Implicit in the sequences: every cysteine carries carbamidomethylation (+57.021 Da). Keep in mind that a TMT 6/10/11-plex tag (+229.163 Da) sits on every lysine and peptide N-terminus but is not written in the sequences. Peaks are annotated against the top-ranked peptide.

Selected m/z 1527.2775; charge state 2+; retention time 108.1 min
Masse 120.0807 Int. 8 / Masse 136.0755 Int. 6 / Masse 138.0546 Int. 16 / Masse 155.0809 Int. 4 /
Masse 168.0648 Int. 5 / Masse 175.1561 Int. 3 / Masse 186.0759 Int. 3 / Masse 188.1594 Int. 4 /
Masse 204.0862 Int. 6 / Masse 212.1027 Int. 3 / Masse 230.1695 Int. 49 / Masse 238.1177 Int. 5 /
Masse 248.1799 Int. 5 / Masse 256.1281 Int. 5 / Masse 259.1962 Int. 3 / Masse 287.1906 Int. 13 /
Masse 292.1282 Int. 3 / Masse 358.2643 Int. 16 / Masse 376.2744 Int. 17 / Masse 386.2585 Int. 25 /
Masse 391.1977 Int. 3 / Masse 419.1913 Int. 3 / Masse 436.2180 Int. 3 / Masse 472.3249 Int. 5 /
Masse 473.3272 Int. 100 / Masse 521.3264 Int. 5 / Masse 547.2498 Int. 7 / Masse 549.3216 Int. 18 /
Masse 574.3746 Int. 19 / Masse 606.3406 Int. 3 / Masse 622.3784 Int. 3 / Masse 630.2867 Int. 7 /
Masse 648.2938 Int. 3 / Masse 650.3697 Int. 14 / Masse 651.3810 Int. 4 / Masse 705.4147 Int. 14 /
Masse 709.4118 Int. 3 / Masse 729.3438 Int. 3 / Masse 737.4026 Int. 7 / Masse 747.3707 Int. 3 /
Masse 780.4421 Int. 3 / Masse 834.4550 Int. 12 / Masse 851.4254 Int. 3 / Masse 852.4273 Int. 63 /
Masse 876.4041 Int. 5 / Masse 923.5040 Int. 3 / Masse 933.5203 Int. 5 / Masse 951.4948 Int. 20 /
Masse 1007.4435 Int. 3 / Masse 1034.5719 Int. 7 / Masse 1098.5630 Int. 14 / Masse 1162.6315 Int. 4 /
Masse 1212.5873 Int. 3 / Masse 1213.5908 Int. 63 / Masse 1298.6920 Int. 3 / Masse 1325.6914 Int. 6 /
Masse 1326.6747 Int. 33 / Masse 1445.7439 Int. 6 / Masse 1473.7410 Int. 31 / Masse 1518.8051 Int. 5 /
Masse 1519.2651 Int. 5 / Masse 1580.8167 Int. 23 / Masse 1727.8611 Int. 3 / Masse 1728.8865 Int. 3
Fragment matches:
immonium F: 120.0807
immonium Y: 136.0755
int. PG: 155.0809
cleaved tag: 230.1695
int. PGT-H2O: 238.1177
int. PGT: 256.1281
a1: 259.1962
b1: 287.1906
int. YQ: 292.1282
a2: 358.2643
y1: 376.2744
b2: 386.2585
int. PGTY: 419.1913
y2: 473.3272
a3: 521.3264
int. PGTYQ: 547.2498
b3: 549.3216
y3: 574.3746
a4: 622.3784
int. PGTYQT: 648.2938
b4: 650.3697
y4: 705.4147
b5: 737.4026
y5: 834.4550
b6: 852.4273
a7: 923.5040
y6: 933.5203
b7: 951.4948
y7: 1034.5719
b8: 1098.5630
y8: 1162.6315
b9: 1213.5908
y9: 1325.6914
b10: 1326.6747
a11: 1445.7439
b11: 1473.7410
y12: 1580.8167
Best candidate: GVYTSDVFDLFPGTYQTVEMTPK
Conf.: secure
Modified residues: only the fixed ones; Monoisotopic mass: 3052.5509 Da; Error: -3.4 ppm; Share of listed intensity explained: 85%; Cleavages seen: 20 of 22; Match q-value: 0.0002; Protein: ferroxidase (CP, A0AAA9T0U0); Protein positions: 999-1021; Residues whose order the peaks leave open: P12-T14

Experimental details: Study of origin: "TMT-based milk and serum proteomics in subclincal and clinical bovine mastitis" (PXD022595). Source organism: Bos taurus. Sample details: material: serum. Cleavage enzyme: trypsin. Which instrument? Q Exactive.